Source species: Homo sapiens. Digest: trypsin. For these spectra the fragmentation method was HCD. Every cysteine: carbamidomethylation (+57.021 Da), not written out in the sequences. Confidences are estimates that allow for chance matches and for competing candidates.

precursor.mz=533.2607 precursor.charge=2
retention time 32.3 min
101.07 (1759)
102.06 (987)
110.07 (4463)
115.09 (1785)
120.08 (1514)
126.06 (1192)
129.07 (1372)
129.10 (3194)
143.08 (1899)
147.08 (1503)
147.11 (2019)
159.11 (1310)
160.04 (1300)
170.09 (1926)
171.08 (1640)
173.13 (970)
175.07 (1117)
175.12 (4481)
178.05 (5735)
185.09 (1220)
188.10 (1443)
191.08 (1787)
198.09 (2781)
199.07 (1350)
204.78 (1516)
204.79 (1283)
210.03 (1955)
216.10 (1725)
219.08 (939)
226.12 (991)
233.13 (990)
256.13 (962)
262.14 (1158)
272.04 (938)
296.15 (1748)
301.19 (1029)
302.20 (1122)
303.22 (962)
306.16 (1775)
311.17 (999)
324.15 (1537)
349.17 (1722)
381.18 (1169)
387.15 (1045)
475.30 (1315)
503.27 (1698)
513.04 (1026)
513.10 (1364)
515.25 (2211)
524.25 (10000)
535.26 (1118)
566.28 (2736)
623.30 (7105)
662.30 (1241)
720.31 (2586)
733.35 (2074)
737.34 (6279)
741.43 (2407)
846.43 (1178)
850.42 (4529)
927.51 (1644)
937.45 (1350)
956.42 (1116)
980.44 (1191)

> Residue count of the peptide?
Number of residues: 9.

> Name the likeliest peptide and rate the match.
QSLNGPYMR, secure, 99%

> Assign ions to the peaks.
101.07 a1, 175.12 y1, 188.10 a2, 198.09 b2-H2O, 199.07 b2-NH3, 216.10 b2, 301.19 a3, 306.16 y2, 311.17 b3-H2O, 524.25 precursor-H2O²⁺, 566.28 y4, 623.30 y5, 720.31 y6-NH3, 737.34 y6, 850.42 y7, 937.45 y8

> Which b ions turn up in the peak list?
b2.

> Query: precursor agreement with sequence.
We calculate m/z 533.2609, so the error is -0.4 ppm.

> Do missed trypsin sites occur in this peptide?
Zero missed sites.